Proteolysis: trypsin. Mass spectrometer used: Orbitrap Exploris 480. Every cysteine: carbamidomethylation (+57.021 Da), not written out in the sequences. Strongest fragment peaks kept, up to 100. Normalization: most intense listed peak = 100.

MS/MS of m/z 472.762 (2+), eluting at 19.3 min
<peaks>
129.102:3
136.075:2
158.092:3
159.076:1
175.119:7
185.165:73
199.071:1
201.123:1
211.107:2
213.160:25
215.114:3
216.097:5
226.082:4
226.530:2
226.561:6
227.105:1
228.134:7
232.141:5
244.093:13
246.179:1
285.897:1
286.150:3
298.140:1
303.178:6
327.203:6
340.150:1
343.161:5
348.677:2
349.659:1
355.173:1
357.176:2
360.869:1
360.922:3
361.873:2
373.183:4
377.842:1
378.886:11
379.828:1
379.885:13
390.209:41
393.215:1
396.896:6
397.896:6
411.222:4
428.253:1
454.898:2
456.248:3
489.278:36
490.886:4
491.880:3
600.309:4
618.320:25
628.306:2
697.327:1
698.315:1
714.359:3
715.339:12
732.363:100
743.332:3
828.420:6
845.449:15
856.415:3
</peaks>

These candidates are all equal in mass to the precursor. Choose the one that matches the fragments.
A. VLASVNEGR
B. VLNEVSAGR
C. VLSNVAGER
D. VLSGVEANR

It's B: VLNEVSAGR. Matched b and y ions by option: 5 for A, 11 for B, 4 for C and 4 for D.

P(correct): 0.99
Peaks accounted for:
175.119 y(1)
232.141 y(2)
303.178 y(3)
390.209 y(4)
489.278 y(5)
618.320 y(6)
732.363 y(7)
845.449 y(8)
213.160 b(2)
327.203 b(3)
456.248 b(4)
158.092 y(1)-NH3
215.114 y(2)-NH3
286.150 y(3)-NH3
373.183 y(4)-NH3
600.309 y(6)-H2O
714.359 y(7)-H2O
715.339 y(7)-NH3
828.420 y(8)-NH3
185.165 a(2)
428.253 a(4)
159.076 int(SA)
216.097 int(SAG)
226.082 int(NE-H2O)
228.134 int(LN)
244.093 int(NE)
343.161 int(NEV)
357.176 int(LNE)